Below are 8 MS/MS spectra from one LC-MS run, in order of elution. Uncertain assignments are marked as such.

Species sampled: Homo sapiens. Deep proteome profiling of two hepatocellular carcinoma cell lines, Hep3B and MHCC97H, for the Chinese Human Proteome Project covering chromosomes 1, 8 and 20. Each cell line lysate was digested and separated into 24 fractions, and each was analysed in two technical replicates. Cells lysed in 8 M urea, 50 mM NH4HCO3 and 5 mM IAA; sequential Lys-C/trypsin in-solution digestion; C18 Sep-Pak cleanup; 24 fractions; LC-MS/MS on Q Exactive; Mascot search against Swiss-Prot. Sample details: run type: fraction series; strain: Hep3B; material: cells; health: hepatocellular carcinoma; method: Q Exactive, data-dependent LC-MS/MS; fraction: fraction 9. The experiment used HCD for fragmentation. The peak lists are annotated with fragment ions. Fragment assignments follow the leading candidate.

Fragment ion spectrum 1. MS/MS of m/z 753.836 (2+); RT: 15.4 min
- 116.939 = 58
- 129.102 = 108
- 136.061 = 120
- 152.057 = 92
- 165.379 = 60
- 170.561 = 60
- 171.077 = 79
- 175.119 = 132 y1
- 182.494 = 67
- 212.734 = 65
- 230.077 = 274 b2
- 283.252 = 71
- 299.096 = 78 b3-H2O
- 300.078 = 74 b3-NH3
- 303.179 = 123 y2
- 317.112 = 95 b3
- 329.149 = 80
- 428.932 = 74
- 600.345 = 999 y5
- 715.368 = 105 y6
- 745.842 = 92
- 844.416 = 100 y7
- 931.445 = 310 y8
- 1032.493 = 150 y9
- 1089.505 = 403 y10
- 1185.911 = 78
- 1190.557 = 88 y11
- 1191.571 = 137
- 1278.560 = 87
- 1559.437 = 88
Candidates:
1) N(deam)NSTGTSEDPSLQR (prob. 0.55)
2) NN(deam)STGTSEDPSLQR (prob. 0.45)
Localization is not certain.

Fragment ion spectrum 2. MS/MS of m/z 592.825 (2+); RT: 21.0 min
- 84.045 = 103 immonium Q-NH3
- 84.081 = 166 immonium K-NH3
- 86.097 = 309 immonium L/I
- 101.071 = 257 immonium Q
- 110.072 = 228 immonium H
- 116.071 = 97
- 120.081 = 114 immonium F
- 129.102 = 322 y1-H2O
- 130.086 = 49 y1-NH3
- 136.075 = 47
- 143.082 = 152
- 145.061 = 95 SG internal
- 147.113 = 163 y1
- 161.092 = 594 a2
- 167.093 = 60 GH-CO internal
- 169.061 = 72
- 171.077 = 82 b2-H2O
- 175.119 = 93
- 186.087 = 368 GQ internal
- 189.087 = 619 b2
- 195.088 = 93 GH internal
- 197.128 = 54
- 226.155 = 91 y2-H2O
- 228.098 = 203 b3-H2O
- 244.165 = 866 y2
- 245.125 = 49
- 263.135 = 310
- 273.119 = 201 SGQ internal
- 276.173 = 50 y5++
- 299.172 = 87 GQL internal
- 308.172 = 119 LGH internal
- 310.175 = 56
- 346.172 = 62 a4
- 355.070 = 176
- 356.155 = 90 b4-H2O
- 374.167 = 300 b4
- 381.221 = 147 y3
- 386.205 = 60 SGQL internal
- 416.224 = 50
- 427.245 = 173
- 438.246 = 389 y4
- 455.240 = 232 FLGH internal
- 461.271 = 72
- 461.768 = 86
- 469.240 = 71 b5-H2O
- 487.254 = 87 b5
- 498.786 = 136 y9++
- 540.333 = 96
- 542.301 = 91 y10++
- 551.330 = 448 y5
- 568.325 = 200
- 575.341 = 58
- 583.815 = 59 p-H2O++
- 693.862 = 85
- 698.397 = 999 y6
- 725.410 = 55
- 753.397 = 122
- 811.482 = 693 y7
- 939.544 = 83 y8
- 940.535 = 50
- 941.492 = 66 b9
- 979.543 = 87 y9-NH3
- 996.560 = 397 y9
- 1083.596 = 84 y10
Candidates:
1) TSGQLFLGHPK (prob. 0.99)
Order not shown by the fragments: none

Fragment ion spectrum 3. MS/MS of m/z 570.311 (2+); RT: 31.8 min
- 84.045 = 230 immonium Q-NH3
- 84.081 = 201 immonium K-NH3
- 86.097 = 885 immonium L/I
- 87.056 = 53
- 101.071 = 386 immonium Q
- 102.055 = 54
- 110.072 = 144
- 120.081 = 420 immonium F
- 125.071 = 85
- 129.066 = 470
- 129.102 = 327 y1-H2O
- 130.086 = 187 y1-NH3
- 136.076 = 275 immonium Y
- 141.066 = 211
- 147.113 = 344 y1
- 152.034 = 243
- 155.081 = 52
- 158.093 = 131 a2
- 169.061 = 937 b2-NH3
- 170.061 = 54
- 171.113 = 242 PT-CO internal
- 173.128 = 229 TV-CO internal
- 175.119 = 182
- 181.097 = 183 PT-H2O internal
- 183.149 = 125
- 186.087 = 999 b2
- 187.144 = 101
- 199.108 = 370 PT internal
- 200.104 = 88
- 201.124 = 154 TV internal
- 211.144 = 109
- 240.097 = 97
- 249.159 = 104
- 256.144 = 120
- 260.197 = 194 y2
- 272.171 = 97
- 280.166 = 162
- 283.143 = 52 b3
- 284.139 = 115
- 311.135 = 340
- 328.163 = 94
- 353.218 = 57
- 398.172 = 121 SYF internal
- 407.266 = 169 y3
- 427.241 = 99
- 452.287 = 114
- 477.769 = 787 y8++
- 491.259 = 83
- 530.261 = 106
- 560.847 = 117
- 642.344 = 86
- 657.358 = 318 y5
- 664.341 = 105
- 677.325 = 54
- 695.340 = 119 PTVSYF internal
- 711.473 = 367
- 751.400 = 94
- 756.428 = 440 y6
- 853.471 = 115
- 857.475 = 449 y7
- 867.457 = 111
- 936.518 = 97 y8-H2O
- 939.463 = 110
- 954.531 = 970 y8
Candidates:
1) GQPTVSYFLK (prob. 0.99)
Order not shown by the fragments: G1-Q2, S6-Y7

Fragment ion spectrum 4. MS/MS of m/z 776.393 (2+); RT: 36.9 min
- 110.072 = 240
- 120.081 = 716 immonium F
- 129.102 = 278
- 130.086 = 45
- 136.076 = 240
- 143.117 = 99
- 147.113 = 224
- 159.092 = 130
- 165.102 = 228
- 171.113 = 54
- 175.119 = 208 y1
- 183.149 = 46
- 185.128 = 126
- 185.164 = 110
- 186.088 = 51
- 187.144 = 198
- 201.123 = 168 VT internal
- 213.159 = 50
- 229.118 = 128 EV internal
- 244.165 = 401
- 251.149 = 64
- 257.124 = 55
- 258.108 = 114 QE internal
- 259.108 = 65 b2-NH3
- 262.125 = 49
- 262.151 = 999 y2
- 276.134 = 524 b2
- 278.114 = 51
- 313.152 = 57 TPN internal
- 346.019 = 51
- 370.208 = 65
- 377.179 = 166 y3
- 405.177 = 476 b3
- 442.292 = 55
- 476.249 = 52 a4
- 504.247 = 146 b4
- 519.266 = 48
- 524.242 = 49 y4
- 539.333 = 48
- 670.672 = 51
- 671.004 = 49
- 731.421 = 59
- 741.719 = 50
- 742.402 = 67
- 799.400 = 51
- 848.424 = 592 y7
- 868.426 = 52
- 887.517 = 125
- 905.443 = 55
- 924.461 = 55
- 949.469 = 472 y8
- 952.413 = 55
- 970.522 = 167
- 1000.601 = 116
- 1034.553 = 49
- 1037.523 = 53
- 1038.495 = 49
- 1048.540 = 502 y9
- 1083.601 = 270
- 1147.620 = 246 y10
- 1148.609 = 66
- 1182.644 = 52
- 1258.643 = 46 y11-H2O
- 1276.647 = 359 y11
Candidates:
1) FQEVVTPNIFN(deam)SR (prob. 0.99)
Order not shown by the fragments: F1-Q2, P7-I9

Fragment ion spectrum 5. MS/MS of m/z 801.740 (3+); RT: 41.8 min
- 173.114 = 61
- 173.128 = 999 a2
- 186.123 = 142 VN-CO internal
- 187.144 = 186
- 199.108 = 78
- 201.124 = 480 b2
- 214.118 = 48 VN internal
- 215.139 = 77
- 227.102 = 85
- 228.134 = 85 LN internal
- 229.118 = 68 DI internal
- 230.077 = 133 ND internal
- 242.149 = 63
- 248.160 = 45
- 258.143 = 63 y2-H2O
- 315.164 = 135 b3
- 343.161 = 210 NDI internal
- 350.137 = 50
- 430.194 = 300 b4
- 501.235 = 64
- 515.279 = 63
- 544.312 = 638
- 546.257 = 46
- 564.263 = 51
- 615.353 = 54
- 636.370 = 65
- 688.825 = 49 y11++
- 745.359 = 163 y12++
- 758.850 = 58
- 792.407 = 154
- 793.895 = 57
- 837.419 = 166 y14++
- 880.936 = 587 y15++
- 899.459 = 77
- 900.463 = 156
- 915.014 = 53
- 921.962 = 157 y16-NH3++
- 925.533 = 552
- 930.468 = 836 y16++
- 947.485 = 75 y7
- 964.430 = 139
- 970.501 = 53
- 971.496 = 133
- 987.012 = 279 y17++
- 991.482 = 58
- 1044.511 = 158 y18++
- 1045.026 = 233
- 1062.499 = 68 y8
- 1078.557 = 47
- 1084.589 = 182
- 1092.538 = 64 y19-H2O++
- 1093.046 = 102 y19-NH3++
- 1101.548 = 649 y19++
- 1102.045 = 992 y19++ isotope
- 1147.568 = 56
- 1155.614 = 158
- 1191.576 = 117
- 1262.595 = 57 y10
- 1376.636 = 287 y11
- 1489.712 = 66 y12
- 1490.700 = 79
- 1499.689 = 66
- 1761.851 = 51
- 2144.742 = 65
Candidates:
1) TVNDIVSALLNAEDEKREEEK as its M+1 isotope (prob. 0.90)
Order not shown by the fragments: T1-V2, A8-L9, A12-E13, E15-K21

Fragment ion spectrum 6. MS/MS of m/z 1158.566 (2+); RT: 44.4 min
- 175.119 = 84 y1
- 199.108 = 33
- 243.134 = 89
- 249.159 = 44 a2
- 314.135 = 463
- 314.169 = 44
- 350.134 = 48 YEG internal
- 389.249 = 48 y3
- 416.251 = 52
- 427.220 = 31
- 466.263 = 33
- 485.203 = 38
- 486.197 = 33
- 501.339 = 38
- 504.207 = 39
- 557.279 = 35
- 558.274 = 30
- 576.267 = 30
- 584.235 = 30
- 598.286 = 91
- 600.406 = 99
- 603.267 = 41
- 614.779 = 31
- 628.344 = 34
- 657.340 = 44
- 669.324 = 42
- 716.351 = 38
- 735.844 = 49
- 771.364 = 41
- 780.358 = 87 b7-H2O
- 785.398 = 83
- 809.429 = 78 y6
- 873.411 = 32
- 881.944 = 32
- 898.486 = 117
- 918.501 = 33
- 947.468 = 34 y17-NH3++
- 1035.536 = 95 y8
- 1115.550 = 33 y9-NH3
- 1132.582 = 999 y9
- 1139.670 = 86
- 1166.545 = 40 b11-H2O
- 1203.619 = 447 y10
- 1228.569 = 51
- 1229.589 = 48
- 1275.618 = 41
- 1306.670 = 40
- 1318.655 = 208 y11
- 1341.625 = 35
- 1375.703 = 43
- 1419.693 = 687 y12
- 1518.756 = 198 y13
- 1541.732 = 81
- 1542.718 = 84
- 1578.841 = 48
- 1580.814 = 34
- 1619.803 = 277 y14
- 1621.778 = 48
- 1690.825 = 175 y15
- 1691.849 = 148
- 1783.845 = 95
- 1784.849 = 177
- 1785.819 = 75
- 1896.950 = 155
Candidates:
1) LYEGYATVTDAPPEC(cam)FLTLR (prob. 0.98)
Order not shown by the fragments: L1-Y5, P13-E14, C15-L17, T18-L19

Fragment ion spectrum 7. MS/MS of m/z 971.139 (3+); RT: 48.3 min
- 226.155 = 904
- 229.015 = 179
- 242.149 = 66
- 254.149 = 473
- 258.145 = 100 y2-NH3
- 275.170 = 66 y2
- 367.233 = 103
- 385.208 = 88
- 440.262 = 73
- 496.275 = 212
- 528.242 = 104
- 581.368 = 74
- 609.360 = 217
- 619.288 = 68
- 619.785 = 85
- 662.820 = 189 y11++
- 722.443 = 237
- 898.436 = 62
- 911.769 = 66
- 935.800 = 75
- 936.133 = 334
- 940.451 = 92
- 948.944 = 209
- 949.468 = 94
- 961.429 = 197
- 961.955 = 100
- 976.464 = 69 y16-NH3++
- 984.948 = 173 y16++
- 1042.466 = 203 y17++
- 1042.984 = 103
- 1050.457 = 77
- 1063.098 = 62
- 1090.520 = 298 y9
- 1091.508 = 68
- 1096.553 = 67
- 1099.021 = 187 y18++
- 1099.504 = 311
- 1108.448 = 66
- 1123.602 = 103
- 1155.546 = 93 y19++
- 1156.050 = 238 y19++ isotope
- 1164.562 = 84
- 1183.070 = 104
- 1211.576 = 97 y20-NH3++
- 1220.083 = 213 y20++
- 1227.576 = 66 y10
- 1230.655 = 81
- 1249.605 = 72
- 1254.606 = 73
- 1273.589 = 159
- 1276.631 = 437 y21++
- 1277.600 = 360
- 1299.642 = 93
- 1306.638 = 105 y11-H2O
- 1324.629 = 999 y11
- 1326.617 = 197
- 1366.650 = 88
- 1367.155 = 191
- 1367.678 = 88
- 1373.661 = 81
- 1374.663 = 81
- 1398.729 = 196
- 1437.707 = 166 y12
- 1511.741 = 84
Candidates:
1) (ac)-M(ox)GILELLDEEC(cam)LLPHGTDENWLQK (prob. 0.90)
Order not shown by the fragments: M1-I3, E9-L12, G16-L22, Q23-K24

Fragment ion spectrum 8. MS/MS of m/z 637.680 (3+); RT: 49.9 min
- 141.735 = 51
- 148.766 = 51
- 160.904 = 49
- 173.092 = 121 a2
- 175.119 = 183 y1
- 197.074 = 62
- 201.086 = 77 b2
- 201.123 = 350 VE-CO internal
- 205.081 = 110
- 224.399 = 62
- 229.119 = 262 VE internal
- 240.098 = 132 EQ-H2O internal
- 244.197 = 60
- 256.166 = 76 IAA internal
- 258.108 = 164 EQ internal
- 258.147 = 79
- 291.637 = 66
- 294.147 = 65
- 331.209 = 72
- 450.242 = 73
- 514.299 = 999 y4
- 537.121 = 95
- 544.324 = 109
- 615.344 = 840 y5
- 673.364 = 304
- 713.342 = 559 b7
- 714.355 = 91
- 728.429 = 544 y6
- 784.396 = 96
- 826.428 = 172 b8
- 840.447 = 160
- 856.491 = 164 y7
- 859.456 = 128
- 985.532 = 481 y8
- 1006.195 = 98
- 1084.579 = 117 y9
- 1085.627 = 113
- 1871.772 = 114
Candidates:
1) AEQEIAALVEQLTPIER as its M+1 isotope (prob. 0.90)
Order not shown by the fragments: A1-E2, Q3-A7, P14-E16